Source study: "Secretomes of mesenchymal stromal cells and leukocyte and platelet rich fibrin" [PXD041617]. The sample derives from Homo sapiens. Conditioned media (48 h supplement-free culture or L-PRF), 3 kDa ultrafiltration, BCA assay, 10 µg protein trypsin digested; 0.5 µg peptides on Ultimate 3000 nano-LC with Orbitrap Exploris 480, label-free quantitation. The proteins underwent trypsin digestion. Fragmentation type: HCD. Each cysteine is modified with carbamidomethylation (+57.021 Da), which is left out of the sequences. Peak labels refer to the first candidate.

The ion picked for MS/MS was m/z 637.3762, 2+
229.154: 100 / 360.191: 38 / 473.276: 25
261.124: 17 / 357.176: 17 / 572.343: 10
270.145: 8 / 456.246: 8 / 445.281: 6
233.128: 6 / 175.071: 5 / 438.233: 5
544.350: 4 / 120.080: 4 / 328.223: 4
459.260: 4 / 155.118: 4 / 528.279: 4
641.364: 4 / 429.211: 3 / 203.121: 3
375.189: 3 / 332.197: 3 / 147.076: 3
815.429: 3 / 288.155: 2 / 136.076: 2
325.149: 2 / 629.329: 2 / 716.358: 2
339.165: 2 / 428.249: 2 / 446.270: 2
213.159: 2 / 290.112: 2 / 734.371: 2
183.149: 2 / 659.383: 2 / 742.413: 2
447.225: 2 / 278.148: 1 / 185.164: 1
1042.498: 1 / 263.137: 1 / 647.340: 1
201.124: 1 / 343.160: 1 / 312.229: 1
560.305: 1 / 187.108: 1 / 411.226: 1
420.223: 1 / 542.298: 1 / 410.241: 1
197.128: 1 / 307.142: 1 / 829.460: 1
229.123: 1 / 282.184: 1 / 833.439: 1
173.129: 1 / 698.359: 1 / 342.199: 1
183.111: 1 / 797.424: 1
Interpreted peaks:
Y immonium	136.076
a2	147.076
internal SL-28	173.129
b2	175.071
internal SL-18	183.111
internal VI-28	185.164
internal SV	187.108
internal VP	197.128
internal SL	201.124
internal VI	213.159
y2	229.154
internal PY-28	233.128
internal PY	261.124
internal YV	263.137
b3-18	270.145
b3	288.155
internal VIV	312.229
y3	328.223
b4-18	357.176
internal VPY	360.191
b4	375.189
internal SVPY	447.225
b5-18	456.246
internal VPYV	459.260
internal PYVI	473.276
internal PYVIV	572.343
b7-18	716.358
b7	734.371
b8-18	815.429
b8	833.439
Peptide call: SSLSVPYVIVPL, very strong, 99%
PTMs: none
Molecular formula: C61H100N12O17
Calculated mass: 1272.7329 Da
Intensity explained: 78%
Backbone bonds with an ion: 7 of 11
From protein: Complement C3 (C3, P01024)
Protein positions: 892-903
Stretches of unproven order: V5-Y7, P11-L12